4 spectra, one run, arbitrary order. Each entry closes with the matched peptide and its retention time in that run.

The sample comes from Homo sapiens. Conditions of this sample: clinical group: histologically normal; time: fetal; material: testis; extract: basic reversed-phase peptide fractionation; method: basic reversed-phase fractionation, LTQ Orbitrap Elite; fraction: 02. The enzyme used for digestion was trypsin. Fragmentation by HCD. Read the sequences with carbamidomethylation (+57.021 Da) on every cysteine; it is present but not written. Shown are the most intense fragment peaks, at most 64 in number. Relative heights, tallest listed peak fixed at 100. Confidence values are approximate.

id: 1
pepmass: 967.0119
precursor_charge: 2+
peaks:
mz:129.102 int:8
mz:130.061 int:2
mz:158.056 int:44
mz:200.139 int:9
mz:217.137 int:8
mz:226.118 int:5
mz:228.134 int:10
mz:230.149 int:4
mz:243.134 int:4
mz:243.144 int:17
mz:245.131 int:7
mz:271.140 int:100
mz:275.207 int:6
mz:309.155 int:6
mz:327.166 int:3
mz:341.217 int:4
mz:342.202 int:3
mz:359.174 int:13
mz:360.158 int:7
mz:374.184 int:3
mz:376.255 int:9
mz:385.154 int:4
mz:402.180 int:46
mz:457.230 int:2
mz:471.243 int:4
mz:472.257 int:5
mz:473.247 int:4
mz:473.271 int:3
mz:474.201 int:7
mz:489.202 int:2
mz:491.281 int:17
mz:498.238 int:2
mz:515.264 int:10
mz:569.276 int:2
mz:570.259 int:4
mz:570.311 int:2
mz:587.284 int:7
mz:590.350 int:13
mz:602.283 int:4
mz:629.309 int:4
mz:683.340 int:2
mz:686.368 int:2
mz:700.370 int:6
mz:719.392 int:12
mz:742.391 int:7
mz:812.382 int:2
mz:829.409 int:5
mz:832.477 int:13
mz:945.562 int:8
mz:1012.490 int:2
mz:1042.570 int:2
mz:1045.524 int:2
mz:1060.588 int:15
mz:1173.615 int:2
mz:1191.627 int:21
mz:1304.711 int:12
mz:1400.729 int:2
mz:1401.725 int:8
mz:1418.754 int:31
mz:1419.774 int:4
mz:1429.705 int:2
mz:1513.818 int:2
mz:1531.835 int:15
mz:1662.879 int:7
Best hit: (carb)-NIMINLMDILEVDTKK
P(correct): 99%
Competing matches: n/a
Peak identities:
275.207 y2
376.255 y3
491.281 y4
590.350 y5
719.392 y6
832.477 y7
945.562 y8
1060.588 y9
1191.627 y10
1304.711 y11
1418.754 y12
1531.835 y13
1662.879 y14
158.056 b1
271.140 b2
402.180 b3
515.264 b4
629.309 b5
742.391 b6
129.102 y1-H2O
473.271 y4-H2O
1042.570 y9-H2O
1173.615 y10-H2O
1401.725 y12-NH3
1513.818 y13-H2O
385.154 b3-NH3
498.238 b4-NH3
130.061 a1
243.144 a2
374.184 a3
200.139 IN-CO internal
217.137 IM-CO internal
228.134 IN internal
230.149 TK internal
243.134 LE internal
245.131 IM internal
341.217 INL internal
342.202 DIL internal
359.174 MIN internal
360.158 LMD internal
457.230 LEVD internal
471.243 DILE internal
472.257 IMIN internal
474.201 NLMD internal
RT (min): 79.2

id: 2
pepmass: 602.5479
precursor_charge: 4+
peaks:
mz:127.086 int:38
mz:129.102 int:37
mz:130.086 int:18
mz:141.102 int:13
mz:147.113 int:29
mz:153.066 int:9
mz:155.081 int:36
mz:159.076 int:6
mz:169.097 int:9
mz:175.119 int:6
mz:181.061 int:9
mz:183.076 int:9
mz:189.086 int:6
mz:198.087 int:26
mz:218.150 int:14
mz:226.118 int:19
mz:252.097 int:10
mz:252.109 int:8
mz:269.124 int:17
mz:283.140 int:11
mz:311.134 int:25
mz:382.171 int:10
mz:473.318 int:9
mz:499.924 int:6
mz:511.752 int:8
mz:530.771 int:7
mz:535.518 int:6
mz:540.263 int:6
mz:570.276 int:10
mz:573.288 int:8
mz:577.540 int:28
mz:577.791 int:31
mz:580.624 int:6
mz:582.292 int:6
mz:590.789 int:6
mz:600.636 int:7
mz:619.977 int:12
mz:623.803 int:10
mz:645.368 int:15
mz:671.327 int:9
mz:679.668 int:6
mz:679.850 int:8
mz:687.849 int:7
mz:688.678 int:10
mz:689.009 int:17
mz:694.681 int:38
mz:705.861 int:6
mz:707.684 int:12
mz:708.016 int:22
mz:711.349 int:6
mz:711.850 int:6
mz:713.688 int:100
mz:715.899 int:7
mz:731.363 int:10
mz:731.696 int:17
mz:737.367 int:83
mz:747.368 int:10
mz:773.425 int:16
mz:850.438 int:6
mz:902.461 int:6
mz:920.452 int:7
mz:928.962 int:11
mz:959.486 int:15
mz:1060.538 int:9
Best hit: (carb)-GPAGPQGPRGDKGETGEQGDRGIK
P(correct): 99%
Competing matches: n/a
Peak identities:
147.113 y1
473.318 y4
645.368 y6
773.425 y7
902.461 y8
959.486 y9
1060.538 y10
530.771 y10++
623.803 y12++
687.849 y13++
600.636 y17+++
928.962 y18++
694.681 y20+++
713.688 y21+++
535.518 y21++++
737.367 y22+++
577.540 y23++++
198.087 b2
269.124 b3
129.102 y1-H2O
130.086 y1-NH3
920.452 y18-NH3++
127.086 GP-CO internal
141.102 PA-CO internal
155.081 GP internal
159.076 TG internal
169.097 PA internal
226.118 PQ internal
283.140 GPQ internal
577.791 y23++++ M+1
RT (min): 16.1

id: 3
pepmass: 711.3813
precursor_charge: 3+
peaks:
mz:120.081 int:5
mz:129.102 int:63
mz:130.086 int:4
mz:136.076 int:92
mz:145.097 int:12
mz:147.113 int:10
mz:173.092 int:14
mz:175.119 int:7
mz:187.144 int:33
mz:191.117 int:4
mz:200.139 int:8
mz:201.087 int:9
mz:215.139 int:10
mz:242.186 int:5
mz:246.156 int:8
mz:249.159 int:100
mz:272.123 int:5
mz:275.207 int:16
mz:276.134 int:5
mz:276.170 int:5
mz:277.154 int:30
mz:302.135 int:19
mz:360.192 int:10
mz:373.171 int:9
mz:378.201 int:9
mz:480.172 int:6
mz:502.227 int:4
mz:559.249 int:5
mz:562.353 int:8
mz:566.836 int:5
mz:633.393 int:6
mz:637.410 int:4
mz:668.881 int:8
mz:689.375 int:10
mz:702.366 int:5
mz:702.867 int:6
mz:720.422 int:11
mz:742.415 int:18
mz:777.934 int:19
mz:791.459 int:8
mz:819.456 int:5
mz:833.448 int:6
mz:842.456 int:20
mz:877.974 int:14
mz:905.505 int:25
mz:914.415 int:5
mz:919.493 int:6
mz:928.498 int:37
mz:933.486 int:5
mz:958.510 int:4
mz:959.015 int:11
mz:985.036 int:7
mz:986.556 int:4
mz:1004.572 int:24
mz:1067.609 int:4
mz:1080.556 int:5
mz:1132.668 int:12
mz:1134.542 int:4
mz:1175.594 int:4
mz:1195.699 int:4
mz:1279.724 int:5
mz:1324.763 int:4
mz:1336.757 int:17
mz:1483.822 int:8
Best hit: YLTAEAFGFKVNASASSLKK
P(correct): 99%
Competing matches: n/a
Peak identities:
147.113 y1
275.207 y2
562.353 y5
633.393 y6
720.422 y7
791.459 y8
905.505 y9
1004.572 y10
1132.668 y11
566.836 y11++
1279.724 y12
1336.757 y13
668.881 y13++
1483.822 y14
742.415 y14++
777.934 y15++
842.456 y16++
877.974 y17++
928.498 y18++
985.036 y19++
277.154 b2
378.201 b3
129.102 y1-H2O
130.086 y1-NH3
986.556 y10-H2O
833.448 y16-H2O++
919.493 y18-H2O++
360.192 b3-H2O
249.159 a2
145.097 TA-CO internal
173.092 TA internal
187.144 LT-CO internal
201.087 AE internal
215.139 LT internal
242.186 LK internal
272.123 AEA internal
276.134 AFG internal
276.170 FK internal
302.135 TAE internal
373.171 TAEA internal
120.081 F immonium
136.076 Y immonium
RT (min): 40.4

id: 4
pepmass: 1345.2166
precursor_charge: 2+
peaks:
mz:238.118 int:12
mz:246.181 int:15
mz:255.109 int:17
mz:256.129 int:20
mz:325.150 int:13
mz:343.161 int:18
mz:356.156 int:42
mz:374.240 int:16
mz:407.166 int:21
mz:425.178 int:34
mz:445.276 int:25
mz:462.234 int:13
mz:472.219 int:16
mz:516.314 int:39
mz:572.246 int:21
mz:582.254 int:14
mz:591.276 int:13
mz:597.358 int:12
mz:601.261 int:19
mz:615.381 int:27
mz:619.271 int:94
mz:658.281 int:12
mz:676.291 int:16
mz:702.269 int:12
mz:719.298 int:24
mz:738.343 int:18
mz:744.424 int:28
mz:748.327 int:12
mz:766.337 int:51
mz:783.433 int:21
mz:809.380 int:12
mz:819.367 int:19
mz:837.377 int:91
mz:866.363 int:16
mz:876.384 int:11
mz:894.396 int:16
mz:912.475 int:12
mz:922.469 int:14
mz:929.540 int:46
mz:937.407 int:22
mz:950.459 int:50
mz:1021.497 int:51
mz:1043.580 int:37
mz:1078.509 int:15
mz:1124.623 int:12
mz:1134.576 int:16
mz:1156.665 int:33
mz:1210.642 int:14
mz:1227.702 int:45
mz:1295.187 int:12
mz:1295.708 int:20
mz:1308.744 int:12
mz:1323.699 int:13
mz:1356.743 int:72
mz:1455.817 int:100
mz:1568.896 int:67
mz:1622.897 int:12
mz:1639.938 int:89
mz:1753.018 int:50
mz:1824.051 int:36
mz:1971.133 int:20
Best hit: (carb)-GPGTSFEFALAIVEALNGKEVAAQVK
P(correct): 99%
Competing matches: n/a
Peak identities:
246.181 y2
374.240 y3
445.276 y4
516.314 y5
615.381 y6
744.424 y7
929.540 y9
1043.580 y10
1156.665 y11
1227.702 y12
1356.743 y13
1455.817 y14
1568.896 y15
1639.938 y16
1753.018 y17
1824.051 y18
1971.133 y19
1295.187 y25++
255.109 b3
356.156 b4
719.298 b7
866.363 b8
937.407 b9
1622.897 y16-NH3
425.178 b5-H2O
572.246 b6-H2O
238.118 PGT-H2O internal
256.129 PGT internal
343.161 PGTS internal
619.271 PGTSFE internal
RT (min): 79.2